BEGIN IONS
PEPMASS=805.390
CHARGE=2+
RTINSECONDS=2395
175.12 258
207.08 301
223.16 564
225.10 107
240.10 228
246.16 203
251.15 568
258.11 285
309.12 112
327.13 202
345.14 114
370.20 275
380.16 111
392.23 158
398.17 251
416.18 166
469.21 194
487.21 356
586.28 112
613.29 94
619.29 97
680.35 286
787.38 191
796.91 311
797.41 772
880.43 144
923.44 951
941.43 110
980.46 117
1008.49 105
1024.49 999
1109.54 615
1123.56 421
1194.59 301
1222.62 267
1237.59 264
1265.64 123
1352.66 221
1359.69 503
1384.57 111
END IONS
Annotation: 175.12 y1; 923.44 y9; 1024.49 y10; 1123.56 y11; 1194.59 y12; 1265.64 y13; 1352.66 y14; 258.11 b2; 345.14 b3; 416.18 b4; 487.21 b5; 586.28 b6; 240.10 b2-H2O; 327.13 b3-H2O; 398.17 b4-H2O; 469.21 b5-H2O; 941.43 b10-NH3
ID: [+42.0106]-SQSAAVTPSSTTSSTR
Est. probability: 90%
Mods: acetylation on the N-terminus | Elemental formula: C63H108N20O29 | Calculated mass: 1608.7591 Da | From protein: Proteasomal ubiquitin receptor ADRM1 (ADRM1, Q16186) | Location: 211-226 | Precursor neutral mass: 1608.765 Da

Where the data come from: Taxonomy: Homo sapiens. Enzyme: trypsin. Fragmentation by HCD.